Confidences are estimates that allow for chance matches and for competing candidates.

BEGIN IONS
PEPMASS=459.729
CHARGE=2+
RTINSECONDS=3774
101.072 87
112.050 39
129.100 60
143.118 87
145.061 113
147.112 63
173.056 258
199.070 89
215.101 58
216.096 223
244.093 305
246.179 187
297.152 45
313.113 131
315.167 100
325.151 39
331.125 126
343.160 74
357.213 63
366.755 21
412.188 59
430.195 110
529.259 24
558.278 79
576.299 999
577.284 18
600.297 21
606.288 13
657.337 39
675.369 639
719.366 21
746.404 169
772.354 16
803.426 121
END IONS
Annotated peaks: [(101.072, "immonium Q"), (129.100, "y1-H2O"), (145.061, "a2"), (147.112, "y1"), (173.056, "b2"), (215.101, "int(VD)"), (216.096, "a3"), (244.093, "b3"), (246.179, "y2"), (313.113, "int(DSQ-H2O)"), (315.167, "a4"), (325.151, "b4-H2O"), (331.125, "int(DSQ)"), (343.160, "b4"), (357.213, "y3-NH3"), (430.195, "int(VDSQ)"), (558.278, "y5-H2O"), (576.299, "y5"), (675.369, "y6"), (746.404, "y7"), (772.354, "b8"), (803.426, "y8")]
Top hit: N(+0.98)GAVDSQVK
How sure: confident
Modified residues: deamidation on N1
Formula: C37H63N11O16
Theoretical neutral mass: 917.4454 Da
Intensity explained: 89%
Backbone bonds with an ion: 6 of 8
Measured neutral mass: 917.443 Da

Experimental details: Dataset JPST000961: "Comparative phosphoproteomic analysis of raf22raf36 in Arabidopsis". Source organism: Arabidopsis thaliana. The peptides result from digestion with trypsin. Spectra were acquired on TripleTOF 5600.